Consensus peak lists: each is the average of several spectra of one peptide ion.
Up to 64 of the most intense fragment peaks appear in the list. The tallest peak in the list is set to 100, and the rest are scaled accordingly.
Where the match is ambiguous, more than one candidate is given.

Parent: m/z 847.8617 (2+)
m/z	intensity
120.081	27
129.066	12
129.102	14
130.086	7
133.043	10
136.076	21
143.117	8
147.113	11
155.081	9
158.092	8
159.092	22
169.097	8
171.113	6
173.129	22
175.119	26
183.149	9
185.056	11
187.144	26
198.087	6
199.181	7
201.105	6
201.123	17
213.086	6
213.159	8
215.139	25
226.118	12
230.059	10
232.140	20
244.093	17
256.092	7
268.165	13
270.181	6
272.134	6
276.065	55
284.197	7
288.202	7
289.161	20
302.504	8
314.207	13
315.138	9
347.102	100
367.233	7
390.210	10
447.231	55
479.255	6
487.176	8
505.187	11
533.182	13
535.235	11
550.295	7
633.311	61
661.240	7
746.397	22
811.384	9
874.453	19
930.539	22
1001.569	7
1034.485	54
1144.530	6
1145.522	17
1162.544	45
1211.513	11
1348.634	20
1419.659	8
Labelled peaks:
133.043 a1
158.092 y1-NH3
159.092 immonium W
175.119 y1
232.140 y2
272.134 y3-NH3
276.065 b2
289.161 y3
347.102 b3
390.210 y4
447.231 y5
505.187 a4
533.182 b4
633.311 y6
661.240 b5
746.397 y7
874.453 y8
1034.485 y9
1144.530 y10-H2O
1145.522 y10-NH3
1162.544 y10
1348.634 y11
1419.659 y12
Likeliest peptide: C[+57.0215]DAWQC[+57.0215]QIWGTGGR
Confidence: 0.99
Mods: carbamidomethylation on C1 and carbamidomethylation on C6; Molecular formula: C71H103N23O22S2; Intensity explained: 57%; Protein's organism: Escherichia coli

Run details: organism=Escherichia coli. Fragmentation by HCD.